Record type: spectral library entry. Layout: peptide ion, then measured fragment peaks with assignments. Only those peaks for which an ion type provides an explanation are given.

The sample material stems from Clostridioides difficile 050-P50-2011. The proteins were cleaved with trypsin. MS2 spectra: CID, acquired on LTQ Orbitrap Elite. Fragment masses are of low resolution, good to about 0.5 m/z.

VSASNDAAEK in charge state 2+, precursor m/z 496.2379
159.1 5 a2+
187.0 9 b2+
240.1 6 b3-H2O+
403.4 14 y8++
418.2 5 y4+
446.8 14 y9++
487.4 100 p-H2O++
533.2 3 y5+
645.4 3 b7+
647.3 9 y6+
734.4 28 y7+
735.5 8 y7+ isotope
787.4 3 y8-H2O+
805.4 63 y8+
806.4 18 y8+ isotope
892.5 20 y9+
893.6 9 y9+ isotope
Confidence in the match: secure, 99%

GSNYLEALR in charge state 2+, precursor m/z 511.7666
175.1 7 y1+
259.1 3 b3+
288.2 9 y2+
359.3 25 y3+
360.3 2 y3+ isotope
394.2 20 a4+
405.2 3 b4-NH3+
422.2 25 b4+
423.2 4 b4+ isotope
439.9 33 y7++
488.3 60 y4+
489.3 9 y4+ isotope
503.0 100 p-H2O++
518.3 9 b5-NH3+
519.3 2 b5-NH3+ isotope
535.3 22 b5+
536.3 4 b5+ isotope
601.4 76 y5+
602.4 15 y5+ isotope
647.4 6 b6-NH3+
648.4 1 b6-NH3+ isotope
664.3 10 b6+
665.4 2 b6+ isotope
717.5 2 b7-H2O+
718.4 3 b7-NH3+
735.5 7 b7+
764.5 22 y6+
765.5 5 y6+ isotope
830.5 2 b8-H2O+
831.5 5 b8-NH3+
832.5 2 b8-NH3+ isotope
848.4 12 b8+
849.5 3 b8+ isotope
878.6 7 y7+
879.5 2 y7+ isotope
Confidence in the match: secure, 99%

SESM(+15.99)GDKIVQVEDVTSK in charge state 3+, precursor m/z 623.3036
503.0 15 y9++
546.4 33 b10++
549.3 15 y5+
551.5 78 y15+++
596.0 12 b11++
678.4 43 y6+
679.4 21 y6+ isotope
777.3 44 y7+
782.9 13 y14++
826.7 100 y15++
864.4 31 b8+
865.2 8 b8+ isotope
905.5 49 y8+
906.4 18 y8+ isotope
963.5 16 b9+
Confidence in the match: secure, 99%